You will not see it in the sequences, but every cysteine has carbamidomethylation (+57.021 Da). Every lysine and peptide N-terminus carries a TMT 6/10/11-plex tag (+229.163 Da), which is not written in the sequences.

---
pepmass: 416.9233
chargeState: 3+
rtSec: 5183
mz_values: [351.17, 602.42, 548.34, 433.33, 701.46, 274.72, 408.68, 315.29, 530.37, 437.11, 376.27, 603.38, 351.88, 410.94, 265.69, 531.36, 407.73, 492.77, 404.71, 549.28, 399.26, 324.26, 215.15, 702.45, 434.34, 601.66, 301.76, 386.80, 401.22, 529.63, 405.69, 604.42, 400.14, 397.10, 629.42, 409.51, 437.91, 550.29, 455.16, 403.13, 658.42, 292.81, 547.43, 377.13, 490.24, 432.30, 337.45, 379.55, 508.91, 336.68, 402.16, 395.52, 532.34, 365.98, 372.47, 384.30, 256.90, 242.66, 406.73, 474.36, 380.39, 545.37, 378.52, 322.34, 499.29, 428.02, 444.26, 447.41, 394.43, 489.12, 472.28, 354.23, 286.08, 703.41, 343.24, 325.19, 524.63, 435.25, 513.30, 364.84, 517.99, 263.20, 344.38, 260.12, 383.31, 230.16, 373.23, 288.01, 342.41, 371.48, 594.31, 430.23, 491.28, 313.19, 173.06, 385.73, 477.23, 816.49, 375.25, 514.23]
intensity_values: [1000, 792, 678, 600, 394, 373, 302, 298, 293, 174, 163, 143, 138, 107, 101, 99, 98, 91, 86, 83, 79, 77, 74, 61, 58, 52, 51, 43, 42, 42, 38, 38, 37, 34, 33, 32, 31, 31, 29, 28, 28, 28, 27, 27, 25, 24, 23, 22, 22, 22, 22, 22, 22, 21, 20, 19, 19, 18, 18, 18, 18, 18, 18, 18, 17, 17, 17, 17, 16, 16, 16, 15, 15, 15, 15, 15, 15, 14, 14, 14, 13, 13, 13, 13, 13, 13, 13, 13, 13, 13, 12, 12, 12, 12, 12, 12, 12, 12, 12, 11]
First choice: ITSAVDGK
Confidence: 99%
Modifications: only the fixed ones | Calculated monoisotopic mass: 1247.7491 Da | Bond coverage: 4 of 7 | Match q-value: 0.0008 | Source protein: Erbin (ERBIN, Q96RT1) | Taxon: Homo sapiens
Marked peaks: y1 (376.27), y2 (433.33), y3 (548.34), y3(2+) (274.72), y4(2+) (324.26), b4 (602.42), b4(2+) (301.76), b5 (701.46), b5(2+) (351.17), b6(2+) (408.68), b7(2+) (437.11), y3-H2O (530.37), y4-H2O (629.42), a1 (315.29), p-H2O(3+) (410.94), y1 iso1 (377.13), y2 iso1 (434.34), y3 iso1 (549.28), b4 iso1 (603.38), b5 iso1 (702.45)

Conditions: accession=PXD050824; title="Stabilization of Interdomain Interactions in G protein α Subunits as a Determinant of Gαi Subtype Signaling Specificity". The origin of the sample is Homo sapiens. The proteins had been digested by trypsin. Which instrument and fragmentation? Orbitrap Fusion and CID. Expect fragment mass errors of up to 0.5 m/z.